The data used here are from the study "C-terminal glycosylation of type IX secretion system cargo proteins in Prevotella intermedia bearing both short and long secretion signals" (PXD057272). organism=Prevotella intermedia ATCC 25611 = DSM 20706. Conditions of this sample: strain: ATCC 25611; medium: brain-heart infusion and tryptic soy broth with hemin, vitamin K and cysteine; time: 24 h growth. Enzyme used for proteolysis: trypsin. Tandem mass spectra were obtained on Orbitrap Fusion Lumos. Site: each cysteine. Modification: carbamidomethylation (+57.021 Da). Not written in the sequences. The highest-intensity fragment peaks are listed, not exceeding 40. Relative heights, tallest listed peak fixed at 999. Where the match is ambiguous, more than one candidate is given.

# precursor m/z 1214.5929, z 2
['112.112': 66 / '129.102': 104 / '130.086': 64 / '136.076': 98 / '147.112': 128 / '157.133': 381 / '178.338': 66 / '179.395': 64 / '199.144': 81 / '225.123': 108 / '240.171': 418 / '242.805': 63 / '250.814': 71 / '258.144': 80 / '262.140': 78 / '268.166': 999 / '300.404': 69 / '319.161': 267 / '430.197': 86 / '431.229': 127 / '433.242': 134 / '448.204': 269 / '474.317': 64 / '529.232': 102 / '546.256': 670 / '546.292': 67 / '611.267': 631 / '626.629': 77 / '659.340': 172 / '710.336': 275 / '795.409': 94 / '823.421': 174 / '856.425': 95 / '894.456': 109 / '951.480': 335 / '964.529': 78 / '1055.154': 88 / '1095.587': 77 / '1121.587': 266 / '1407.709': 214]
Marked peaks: 112.112 (a1), 129.102 (y1-H2O), 130.086 (y1-NH3), 136.076 (immonium Y), 147.112 (y1), 240.171 (a2), 262.140 (y2), 268.166 (b2), 319.161 (y3), 430.197 (y4-H2O), 431.229 (b3), 448.204 (y4), 529.232 (b4-NH3), 546.256 (b4), 611.267 (y5), 659.340 (b5), 710.336 (y6), 823.421 (y7), 856.425 (b7-H2O), 894.456 (y8), 951.480 (y9), 1121.587 (y11), 1407.709 (y14)
Candidate sequences:
#1 [+26.0157]-IQYDLNTM[+15.9949]GTQGLGALVYEGDK | probable, 85%
Calculated mass: 2427.1628 Da
Mass error: +3.5 ppm
Intensity explained: 78%
Bonds covered: 15 of 21
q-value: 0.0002
Measured neutral mass: 2427.171 Da
Residues whose order the peaks leave open: I1-Q2, N6-M8, G9-Q11, G12-L13